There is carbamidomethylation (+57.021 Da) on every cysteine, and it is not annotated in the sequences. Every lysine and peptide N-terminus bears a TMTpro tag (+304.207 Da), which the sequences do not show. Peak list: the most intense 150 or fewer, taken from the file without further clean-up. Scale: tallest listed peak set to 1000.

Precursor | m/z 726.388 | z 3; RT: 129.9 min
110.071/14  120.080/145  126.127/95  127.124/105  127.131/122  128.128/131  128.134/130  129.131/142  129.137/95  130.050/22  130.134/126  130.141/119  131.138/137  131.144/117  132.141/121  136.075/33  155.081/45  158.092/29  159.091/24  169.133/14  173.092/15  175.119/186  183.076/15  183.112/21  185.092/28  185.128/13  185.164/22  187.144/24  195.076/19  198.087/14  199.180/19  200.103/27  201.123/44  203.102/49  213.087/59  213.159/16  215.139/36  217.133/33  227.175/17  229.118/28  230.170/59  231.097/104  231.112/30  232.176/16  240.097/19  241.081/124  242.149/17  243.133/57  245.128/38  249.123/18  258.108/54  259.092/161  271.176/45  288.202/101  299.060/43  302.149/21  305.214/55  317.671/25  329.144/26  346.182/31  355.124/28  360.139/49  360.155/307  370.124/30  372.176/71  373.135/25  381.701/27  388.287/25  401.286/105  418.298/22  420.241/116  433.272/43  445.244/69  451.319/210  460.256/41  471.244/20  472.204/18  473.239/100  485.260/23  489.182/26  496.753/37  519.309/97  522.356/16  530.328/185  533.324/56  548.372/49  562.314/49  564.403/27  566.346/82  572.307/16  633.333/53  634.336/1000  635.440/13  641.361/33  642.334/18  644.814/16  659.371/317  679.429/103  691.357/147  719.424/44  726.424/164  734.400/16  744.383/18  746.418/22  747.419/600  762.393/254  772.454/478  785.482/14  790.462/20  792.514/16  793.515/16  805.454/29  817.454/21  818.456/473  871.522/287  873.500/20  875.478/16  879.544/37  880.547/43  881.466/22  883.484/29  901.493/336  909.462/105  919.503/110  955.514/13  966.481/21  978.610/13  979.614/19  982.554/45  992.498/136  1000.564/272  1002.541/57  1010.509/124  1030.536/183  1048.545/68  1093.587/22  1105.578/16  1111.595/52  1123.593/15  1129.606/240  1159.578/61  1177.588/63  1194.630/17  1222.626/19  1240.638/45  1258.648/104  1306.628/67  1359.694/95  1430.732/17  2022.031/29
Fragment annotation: 175.119 is y1, 288.202 is y2, 401.286 is y3, 530.328 is y4, 659.371 is y5, 772.454 is y6, 871.522 is y7, 1000.564 is y8, 1129.606 is y9, 1258.648 is y10, 1359.694 is y11, 1430.732 is y12, 420.241 is b1, 519.309 is b2, 634.336 is b3, 747.419 is b4, 818.456 is b5, 919.503 is b6, 1048.545 is b7, 1177.588 is b8, 1306.628 is b9, 158.092 is y1-NH3, 271.176 is y2-NH3, 641.361 is y5-H2O, 982.554 is y8-H2O, 1111.595 is y9-H2O, 1240.638 is y10-H2O, 901.493 is b6-H2O, 1030.536 is b7-H2O, 1159.578 is b8-H2O, 719.424 is a4, 790.462 is a5, 155.081 is int AT-H2O, 173.092 is int AT, 185.128 is int LA, 185.164 is int VL-CO, 199.180 is int LL-CO, 201.123 is int DL-CO, 203.102 is int TE-CO, 213.087 is int TE-H2O, 213.159 is int VL, 215.139 is int LE-CO, 227.175 is int LL, 229.118 is int DL, 231.097 is int TE, 241.081 is int EE-H2O, 243.133 is int LE, 259.092 is int EE, 360.139 is int TEE, 372.176 is int LEE, 471.244 is int EEVL, 485.260 is int LEEL, 489.182 is int TEEE, 305.214 is tag ion, 126.127 is reporter, 127.124 is reporter, 127.131 is reporter, 128.128 is reporter, 128.134 is reporter, 129.131 is reporter, 129.137 is reporter, 130.134 is reporter, 130.141 is reporter, 131.138 is reporter, 131.144 is reporter, 132.141 is reporter
Leading candidate: DVDLATEEEVLEELLR, very strong, 99%
Modified residues: only the fixed ones
Molecular formula: C88[13C]7H158N20[15N]2O35
Bond coverage: 15 of 15
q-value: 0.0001
Protein match: Nibrin (Nbn, Q9R207)
Neutral mass: 2176.142 Da

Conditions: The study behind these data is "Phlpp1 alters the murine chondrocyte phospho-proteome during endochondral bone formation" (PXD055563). Species: Mus musculus. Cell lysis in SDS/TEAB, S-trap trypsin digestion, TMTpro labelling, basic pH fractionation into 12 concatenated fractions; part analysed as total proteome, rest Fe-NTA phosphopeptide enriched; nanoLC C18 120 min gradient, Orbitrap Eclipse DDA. Enzymatic digestion was performed using trypsin.